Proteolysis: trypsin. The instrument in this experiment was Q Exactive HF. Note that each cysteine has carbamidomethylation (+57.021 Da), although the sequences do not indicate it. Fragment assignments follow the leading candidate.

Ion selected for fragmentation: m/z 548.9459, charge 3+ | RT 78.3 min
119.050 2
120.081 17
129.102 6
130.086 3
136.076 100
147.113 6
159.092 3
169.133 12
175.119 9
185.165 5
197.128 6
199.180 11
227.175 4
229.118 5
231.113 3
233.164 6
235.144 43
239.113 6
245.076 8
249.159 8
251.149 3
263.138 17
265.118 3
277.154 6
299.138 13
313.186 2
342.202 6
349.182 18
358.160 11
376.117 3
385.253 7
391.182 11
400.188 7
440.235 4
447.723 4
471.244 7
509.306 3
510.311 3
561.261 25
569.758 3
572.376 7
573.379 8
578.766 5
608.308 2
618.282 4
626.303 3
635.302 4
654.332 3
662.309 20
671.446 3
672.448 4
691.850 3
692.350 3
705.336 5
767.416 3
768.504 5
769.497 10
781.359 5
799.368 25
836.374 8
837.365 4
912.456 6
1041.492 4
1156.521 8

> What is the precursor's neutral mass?
Mass (neutral) 1643.816 Da, computed as (m/z − 1.00728) × 3.

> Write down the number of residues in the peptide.
It contains 14 residues.

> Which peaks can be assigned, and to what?
| m/z | ion |
|---|---|
| 175.119 | y1 +R |
| 349.182 | y3 +SS |
| 561.261 | y5 +PD |
| 662.309 | y6 +T |
| 799.368 | y7 +H |
| 400.188 | y7(2+) |
| 912.456 | y8 +I |
| 1041.492 | y9 +E |
| 1156.521 | y10 +D |
| 578.766 | y10(2+) |
| 635.302 | y11(2+) +I |
| 691.850 | y12(2+) +L |
| 263.138 | b2 +VY |
| 781.359 | y7-H2O |
| 391.182 | y7-H2O(2+) |
| 447.723 | y8-H2O(2+) |
| 569.758 | y10-H2O(2+) |
| 626.303 | y11-H2O(2+) |
| 235.144 | a2 |
| 199.180 | internal-LI-CO |
| 227.175 | internal-LI |
| 229.118 | internal-ID |
| 239.113 | internal-HT |
| 245.076 | internal-DE |
| 249.159 | internal-YL-CO |
| 251.149 | internal-IH |
| 277.154 | internal-YL |
| 342.202 | internal-LID |
| 358.160 | internal-IDE |
| 471.244 | internal-LIDE |
| 136.076 | Imm-Y |
| 692.350 | y12(2+) M+1 |

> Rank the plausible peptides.
#1 VYLIDEIHTPDSSR | near certain